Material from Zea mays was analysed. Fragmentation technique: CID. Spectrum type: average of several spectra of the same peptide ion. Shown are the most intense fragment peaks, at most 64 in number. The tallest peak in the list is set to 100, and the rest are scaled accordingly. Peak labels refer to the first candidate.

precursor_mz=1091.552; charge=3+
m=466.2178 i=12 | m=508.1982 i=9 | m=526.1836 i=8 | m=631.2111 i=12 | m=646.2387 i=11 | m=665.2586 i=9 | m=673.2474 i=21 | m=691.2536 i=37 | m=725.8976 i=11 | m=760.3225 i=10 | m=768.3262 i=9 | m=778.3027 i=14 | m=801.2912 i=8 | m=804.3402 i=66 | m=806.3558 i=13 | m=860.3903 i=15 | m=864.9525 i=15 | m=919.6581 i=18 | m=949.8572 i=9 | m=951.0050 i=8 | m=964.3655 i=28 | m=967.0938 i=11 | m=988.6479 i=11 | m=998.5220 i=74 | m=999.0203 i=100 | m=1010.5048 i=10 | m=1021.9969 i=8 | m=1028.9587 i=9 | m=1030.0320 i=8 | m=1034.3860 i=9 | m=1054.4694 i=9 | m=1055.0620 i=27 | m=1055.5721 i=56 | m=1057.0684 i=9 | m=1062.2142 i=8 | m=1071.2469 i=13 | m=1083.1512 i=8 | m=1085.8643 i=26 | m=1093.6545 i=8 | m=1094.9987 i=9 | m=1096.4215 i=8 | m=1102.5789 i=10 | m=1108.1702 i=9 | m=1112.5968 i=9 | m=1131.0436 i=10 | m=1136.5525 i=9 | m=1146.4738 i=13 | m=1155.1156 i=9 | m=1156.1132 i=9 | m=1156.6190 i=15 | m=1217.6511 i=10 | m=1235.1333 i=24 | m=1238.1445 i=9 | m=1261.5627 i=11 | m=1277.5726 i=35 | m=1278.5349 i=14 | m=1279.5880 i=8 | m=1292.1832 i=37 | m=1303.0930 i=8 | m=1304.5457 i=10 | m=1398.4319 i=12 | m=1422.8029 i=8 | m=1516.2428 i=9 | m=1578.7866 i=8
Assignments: [(526.1836, "b5-18"), (673.2474, "b6-18"), (691.2536, "b6"), (804.3402, "b7"), (864.9525, "y16(2+)"), (964.3655, "b8"), (998.5220, "y19(2+)"), (999.0203, "y19(2+)+i"), (1010.5048, "y28(3+)"), (1034.3860, "b9-17"), (1055.0620, "y20(2+)"), (1055.5721, "y20(2+)+i"), (1085.8643, "parent-17(3+)"), (1102.5789, "y21-18(2+)"), (1146.4738, "b10-18"), (1155.1156, "y22(2+)"), (1235.1333, "y23(2+)"), (1277.5726, "b11")]
Proposed peptides:
* ENADNFIC[Carbamidomethyl]SLLPGISGHPQIQYSPGGLLFK - 0.60